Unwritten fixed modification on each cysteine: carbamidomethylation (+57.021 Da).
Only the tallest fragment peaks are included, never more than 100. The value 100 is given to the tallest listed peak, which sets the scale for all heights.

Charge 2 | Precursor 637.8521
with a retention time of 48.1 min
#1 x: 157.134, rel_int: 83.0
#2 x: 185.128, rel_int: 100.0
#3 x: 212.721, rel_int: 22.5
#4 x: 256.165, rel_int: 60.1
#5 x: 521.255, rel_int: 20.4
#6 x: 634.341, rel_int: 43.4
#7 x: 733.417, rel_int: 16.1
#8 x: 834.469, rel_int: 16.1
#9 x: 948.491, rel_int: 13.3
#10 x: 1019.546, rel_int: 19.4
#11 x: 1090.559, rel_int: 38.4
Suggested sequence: ALAANTVISASEK - 99%
Mods: none
Chemical formula: C54H95N15O20
Order not shown by the fragments: A1-L2, S9-K13
Labelled peaks:
* 521.255 = y(5)
* 634.341 = y(6)
* 733.417 = y(7)
* 834.469 = y(8)
* 948.491 = y(9)
* 1019.546 = y(10)
* 1090.559 = y(11)
* 185.128 = b(2)
* 256.165 = b(3)
* 157.134 = a(2)

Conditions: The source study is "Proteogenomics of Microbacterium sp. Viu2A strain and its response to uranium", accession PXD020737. Species of origin: Microbacterium sp. Recorded for this sample: strain: Viu2A. Proteolysis was carried out with trypsin. Acquisition was done on Q Exactive HF.